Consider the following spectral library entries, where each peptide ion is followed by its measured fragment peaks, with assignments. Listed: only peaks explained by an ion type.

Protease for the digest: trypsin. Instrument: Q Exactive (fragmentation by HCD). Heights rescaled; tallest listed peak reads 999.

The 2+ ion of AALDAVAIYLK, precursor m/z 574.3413
115.09 (851) [a2] / 129.10 (466) [y1-18] /
130.09 (206) [y1-17] / 136.08 (298) [imm(Y)] /
143.08 (921) [b2] / 143.12 (123) [internal AV-28] /
147.11 (424) [y1] / 157.13 (353) [internal AL-28] /
159.08 (82) [internal DA-28] / 171.11 (127) [internal AV] /
185.13 (214) [internal AL] / 187.07 (81) [internal DA] /
201.12 (348) [internal LD-28] / 229.12 (568) [internal LD] /
242.15 (184) [internal AVA] / 249.16 (152) [internal IY-28] /
256.17 (171) [b3] / 260.20 (359) [y2] /
277.15 (170) [internal IY] / 284.20 (79) [internal VAI] /
286.14 (249) [internal DAV] / 300.16 (449) [internal ALD] /
348.19 (273) [internal AIY] / 355.23 (158) [internal AVAI] /
357.18 (527) [internal DAVA] / 371.19 (242) [b4] /
423.26 (878) [y3] / 447.26 (134) [internal VAIY] /
461.28 (72) [internal AIYL] / 536.35 (345) [y4] /
541.30 (75) [b6] / 607.38 (865) [y5] /
706.45 (507) [y6] / 777.49 (684) [y7] /
892.52 (999) [y8] / 1005.60 (257) [y9]
Estimated probability: 99%

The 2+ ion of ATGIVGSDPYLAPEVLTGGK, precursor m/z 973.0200
129.10 (114) [y1-18] / 136.08 (88) [imm(Y)] /
143.12 (208) [internal GI-28] / 147.11 (62) [y1] /
155.08 (69) [b2-18] / 171.11 (66) [internal GI] /
173.09 (94) [b2] / 212.10 (439) [b3-18] /
230.11 (256) [b3] / 233.13 (105) [internal PY-28] /
261.12 (97) [internal PY] / 261.16 (136) [y3] /
270.18 (71) [internal GIV] / 272.16 (111) [internal TGI] /
315.20 (599) [a4] / 325.19 (55) [b4-18] /
326.17 (95) [internal PEV] / 329.18 (98) [internal LTGG] /
343.20 (439) [b4] / 359.16 (204) [internal VGSD] /
362.20 (233) [y4] / 371.23 (62) [internal TGIV] /
374.21 (83) [internal PYL] / 414.27 (155) [a5] /
424.26 (79) [b5-18] / 442.27 (136) [b5] /
445.25 (93) [internal PYLA] / 475.29 (155) [y5] /
574.36 (123) [y6] / 683.33 (66) [b8-18] /
701.34 (81) [b8] / 800.45 (999) [y8] /
871.49 (483) [y9] / 984.58 (141) [y10] /
1244.69 (650) [y12]
Estimated probability: 99%

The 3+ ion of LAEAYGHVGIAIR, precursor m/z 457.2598
110.07 (667) [imm(H)] / 136.08 (982) [imm(Y)] /
157.13 (999) [a2] / 175.12 (735) [y1] /
185.13 (636) [b2] / 242.15 (198) [internal GIA] /
383.24 (149) [y7^2] / 411.75 (210) [y8^2] /
493.28 (278) [y9^2] / 528.80 (224) [y10^2] /
529.35 (877) [y5] / 593.32 (189) [y11^2] /
628.42 (620) [y6] / 765.47 (268) [y7] /
822.49 (457) [y8]
Estimated probability: 99%